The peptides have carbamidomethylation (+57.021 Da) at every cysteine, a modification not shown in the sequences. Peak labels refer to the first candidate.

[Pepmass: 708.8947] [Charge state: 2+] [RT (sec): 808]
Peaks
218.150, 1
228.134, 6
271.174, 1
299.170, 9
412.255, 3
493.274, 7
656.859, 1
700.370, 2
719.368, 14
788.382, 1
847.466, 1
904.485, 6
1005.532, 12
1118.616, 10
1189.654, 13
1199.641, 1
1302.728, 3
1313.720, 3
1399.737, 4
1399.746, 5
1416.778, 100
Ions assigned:
218.15 → y2
493.27 → y4
719.37 → y6
847.47 → y7
904.49 → y8
1005.53 → y9
1118.62 → y10
1189.65 → y11
1302.73 → y12
228.13 → b2
299.17 → b3
412.26 → b4
1199.64 → b11
271.17 → a3
700.37 → p-NH3^2
1416.78 → p
First choice: NLAITGKPEFQAK - 0.99
Chemical formula: C64H105N17O19
Precursor error: -1.7 ppm
Explained intensity: 93%
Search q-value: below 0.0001
Protein match: PDZ domain-containing protein (Amuc_2107, B2UPN8)
Taxon: Akkermansia muciniphila
Neutral mass: 1415.775 Da
Residues the ladder does not order: P8-E9, F10-Q11, A12-K13

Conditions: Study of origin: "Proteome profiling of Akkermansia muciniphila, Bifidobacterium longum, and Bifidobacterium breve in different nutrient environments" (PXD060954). The sample was prepared from Akkermansia muciniphila ATCC BAA-835. Proteins were digested with trypsin. MS instrument: timsTOF Pro.